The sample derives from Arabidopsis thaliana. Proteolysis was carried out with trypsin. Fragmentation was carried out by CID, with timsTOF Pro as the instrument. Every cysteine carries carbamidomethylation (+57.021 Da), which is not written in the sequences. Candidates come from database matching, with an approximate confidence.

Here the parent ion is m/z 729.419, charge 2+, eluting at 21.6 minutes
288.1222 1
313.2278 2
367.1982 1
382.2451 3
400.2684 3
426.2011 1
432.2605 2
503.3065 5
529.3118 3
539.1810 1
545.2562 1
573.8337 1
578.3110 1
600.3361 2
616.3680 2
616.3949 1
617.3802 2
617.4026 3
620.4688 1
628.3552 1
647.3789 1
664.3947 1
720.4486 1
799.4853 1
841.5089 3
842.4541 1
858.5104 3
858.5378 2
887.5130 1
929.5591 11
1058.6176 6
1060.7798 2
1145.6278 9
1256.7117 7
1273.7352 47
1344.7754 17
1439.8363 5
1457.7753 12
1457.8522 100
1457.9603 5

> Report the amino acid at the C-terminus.
R (arginine).

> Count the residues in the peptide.
The peptide has 13 residues.

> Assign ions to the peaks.
432.2605 = y_3, 503.3065 = y_4, 616.3680 = y_5, 858.5104 = y_7, 929.5591 = y_8, 1145.6278 = y_10, 1273.7352 = y_11, 1344.7754 = y_12, 313.2278 = b_3, 529.3118 = b_5, 600.3361 = b_6, 842.4541 = b_8, 578.3110 = b_11^2, 1256.7117 = y_11-NH3, 628.3552 = y_11-H2O^2, 382.2451 = b_4-H2O, 1457.8522 = prec, 288.1222 = internal SEA

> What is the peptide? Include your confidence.
IAKSEAELLAEKR, probability 99%

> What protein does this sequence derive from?
Malate dehydrogenase [NADP], chloroplastic (At5g58330, Q8H1E2), residues 405 to 417 (not unique: other genes encoding it, 2).

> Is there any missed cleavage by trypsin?
2, on the C-terminal side of K3 and K12.

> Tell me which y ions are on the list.
y3, y4, y5, y7, y8, y10, y11 and y12.

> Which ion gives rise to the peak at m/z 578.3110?
The peak at m/z 578.3110 is the ion b_11^2, which here means the first 11 residues (IAKSEAELLAE), charge 2+.